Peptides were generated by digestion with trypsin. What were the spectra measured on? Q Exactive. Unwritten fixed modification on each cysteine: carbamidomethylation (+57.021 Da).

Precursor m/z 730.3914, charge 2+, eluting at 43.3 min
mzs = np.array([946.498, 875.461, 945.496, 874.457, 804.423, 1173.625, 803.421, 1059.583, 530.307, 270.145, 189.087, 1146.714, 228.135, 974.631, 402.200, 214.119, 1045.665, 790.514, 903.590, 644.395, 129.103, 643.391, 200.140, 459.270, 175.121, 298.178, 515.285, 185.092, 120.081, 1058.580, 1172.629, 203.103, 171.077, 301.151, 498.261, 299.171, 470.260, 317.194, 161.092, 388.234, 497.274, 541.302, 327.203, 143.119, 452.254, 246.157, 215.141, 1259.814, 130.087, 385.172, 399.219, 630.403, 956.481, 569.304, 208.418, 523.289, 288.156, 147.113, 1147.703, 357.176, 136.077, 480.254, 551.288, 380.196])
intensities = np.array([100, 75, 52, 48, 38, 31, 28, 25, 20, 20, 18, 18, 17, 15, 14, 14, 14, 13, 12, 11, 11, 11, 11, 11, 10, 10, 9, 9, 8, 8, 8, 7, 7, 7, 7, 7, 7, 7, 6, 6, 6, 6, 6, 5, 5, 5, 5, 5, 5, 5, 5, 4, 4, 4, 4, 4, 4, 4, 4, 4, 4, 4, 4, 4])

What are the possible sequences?
TSVNLAACIAAAAAR
Estimated confidence: 0.99

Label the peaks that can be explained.
161.09  a2+
171.08  b2-H2O+
175.12  y1+
189.09  b2+
214.12  internal AAA
246.16  y2+
270.15  b3-H2O+
288.16  b3+
299.17  internal NLA
301.15  internal SVN
317.19  y3+
327.20  internal VNL
385.17  b4-NH3+
388.23  y4+
402.20  b4+
459.27  y5+
497.27  b5-H2O+
498.26  b5-NH3+
515.29  b5+
530.31  y6+
643.39  y7+
803.42  y8+
874.46  y9+
945.50  y10+
1058.58  y11+
1172.63  y12+

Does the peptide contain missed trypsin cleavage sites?
None were missed.

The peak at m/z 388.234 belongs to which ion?
The ion y4+ gives the peak at m/z 388.234; it corresponds to the last 4 residues (AAAR), charge 1+.

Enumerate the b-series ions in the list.
b2, b3, b4 and b5.